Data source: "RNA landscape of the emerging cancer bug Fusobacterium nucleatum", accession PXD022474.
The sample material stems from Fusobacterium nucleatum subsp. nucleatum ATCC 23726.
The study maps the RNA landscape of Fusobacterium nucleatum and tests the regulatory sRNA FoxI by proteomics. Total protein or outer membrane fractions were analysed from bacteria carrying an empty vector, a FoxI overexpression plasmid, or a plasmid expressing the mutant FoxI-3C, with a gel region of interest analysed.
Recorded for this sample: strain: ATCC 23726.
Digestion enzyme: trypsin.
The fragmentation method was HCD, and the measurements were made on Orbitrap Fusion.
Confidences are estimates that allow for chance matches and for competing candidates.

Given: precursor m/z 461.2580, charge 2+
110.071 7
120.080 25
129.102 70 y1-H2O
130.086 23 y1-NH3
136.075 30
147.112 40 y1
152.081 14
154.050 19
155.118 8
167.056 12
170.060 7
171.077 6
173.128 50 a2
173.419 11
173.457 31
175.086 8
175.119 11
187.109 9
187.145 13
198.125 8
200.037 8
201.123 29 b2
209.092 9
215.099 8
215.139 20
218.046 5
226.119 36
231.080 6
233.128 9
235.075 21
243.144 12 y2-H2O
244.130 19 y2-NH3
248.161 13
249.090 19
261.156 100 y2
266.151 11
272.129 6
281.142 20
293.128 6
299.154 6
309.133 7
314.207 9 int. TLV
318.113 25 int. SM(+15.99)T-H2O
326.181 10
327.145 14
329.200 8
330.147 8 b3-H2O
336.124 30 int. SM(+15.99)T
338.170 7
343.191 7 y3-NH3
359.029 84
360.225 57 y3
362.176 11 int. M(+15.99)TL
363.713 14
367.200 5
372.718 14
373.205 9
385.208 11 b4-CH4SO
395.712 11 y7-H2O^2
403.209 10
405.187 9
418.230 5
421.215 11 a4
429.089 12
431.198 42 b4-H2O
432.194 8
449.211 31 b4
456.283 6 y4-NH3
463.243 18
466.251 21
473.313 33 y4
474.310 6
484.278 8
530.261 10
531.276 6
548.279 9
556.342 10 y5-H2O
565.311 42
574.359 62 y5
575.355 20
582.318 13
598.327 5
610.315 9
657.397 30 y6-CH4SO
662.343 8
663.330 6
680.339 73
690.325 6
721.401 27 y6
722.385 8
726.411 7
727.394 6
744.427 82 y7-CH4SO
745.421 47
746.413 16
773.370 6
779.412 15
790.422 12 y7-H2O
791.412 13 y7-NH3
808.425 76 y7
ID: ISM(+15.99)TLVNK
Conf.: 99%
Modifications: oxidation on M3 | Theoretical neutral mass: 920.5001 Da | Precursor error: +1.5 ppm | Explained intensity: 49% | Backbone bonds with an ion: 7 of 7 | Protein's organism: Fusobacterium nucleatum | Neutral mass: 920.501 Da | Order taken from the database: none